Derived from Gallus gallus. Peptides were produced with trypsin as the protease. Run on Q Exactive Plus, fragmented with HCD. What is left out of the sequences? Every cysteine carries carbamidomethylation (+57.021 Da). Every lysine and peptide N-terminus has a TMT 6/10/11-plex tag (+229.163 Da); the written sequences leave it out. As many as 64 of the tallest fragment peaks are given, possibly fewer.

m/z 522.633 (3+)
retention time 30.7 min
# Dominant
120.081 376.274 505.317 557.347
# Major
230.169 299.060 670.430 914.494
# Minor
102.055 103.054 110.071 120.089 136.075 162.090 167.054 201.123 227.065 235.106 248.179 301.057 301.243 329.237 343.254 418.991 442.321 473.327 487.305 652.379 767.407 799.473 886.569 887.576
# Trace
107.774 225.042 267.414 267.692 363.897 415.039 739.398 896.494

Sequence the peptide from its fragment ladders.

Charge 3+ and m/z 522.633 put the neutral mass of the precursor at 1564.877 Da.

The y series goes from the C-terminus, and its starting value is water plus a proton (19.018):
y1 376.274: +357.256 = K(+229.16)
y2 505.317: +129.043 = E
y3 652.379: +147.062 = F
y4 767.407: +115.028 = D
Gap from the last y ion to MH+: 798.48 = an unread stretch

Starting from a proton (1.007), the b series reads from the N-terminus:
b1 329.237: +328.230 = V with the terminal +229.16
b2 442.321: +113.084 = L/I
b3 557.347: +115.026 = D
b4 670.430: +113.083 = L/I
b5 799.473: +129.043 = E
b6 914.494: +115.021 = D
From: last b ion; to: whole peptide (MH+ - H2O); difference: 633.38 = an unread stretch

The assignment is VLDLEDFEK, and calculation gives its mass as 1564.875 Da. These steps cannot tell L from I.

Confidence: high, 99%
Fragment assignments:
102.055 → Imm-E
120.081 → Imm-F
230.169 → tag ion
301.243 → a1
329.237 → b1
376.274 → y1
442.321 → b2
487.305 → y2-H2O
505.317 → y2
557.347 → b3
652.379 → y3
670.430 → b4
767.407 → y4
799.473 → b5
896.494 → b6-H2O
914.494 → b6